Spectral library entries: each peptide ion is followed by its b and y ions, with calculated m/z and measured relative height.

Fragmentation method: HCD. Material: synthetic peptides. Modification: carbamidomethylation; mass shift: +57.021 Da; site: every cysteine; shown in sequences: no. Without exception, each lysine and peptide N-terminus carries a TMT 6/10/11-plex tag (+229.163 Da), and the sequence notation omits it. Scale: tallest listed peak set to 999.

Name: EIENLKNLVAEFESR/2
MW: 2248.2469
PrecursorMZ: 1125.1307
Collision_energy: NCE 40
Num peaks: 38
175.119 370 y1
262.151 689 y2
359.213 999 b1
391.194 60 y3
472.297 360 b2
538.262 430 y4
601.339 450 b3
650.387 290 b7++
667.305 110 y5
706.929 340 b8++
711.401 50 y10++
715.382 559 b4
738.342 270 y6
756.464 230 b9++
767.943 40 y11++
791.982 170 b10++
824.965 90 y12++
828.466 310 b5
837.410 160 y7
856.503 180 b11++
889.486 20 y13++
930.038 60 b12++
946.028 80 y14++
950.494 170 y8
994.559 80 b13++
1038.075 30 b14++
1064.537 260 y9
1185.724 120 b6
1299.767 210 b7
1412.851 100 b8
1421.795 120 y10
1511.920 60 b9
1534.879 60 y11
1582.957 20 b10
1648.922 80 y12
1712.000 30 b11
1777.965 50 y13
1891.049 40 y14

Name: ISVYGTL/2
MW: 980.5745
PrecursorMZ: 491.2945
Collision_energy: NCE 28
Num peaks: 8
132.102 390 y1
233.150 260 y2
343.254 70 b1
430.286 210 b2
529.355 959 b3
692.418 989 b4
749.440 999 b5
850.487 500 b6

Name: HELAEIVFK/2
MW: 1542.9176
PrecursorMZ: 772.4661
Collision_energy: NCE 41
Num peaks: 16
367.229 659 b1
376.276 589 y1
496.272 929 b2
523.344 719 y2
609.356 509 b3
622.413 529 y3
680.393 470 b4
735.497 290 y4
809.435 999 b5
864.539 200 y5
922.520 420 b6
935.576 220 y6
1021.588 260 b7
1048.660 150 y7
1168.656 80 b8
1177.703 160 y8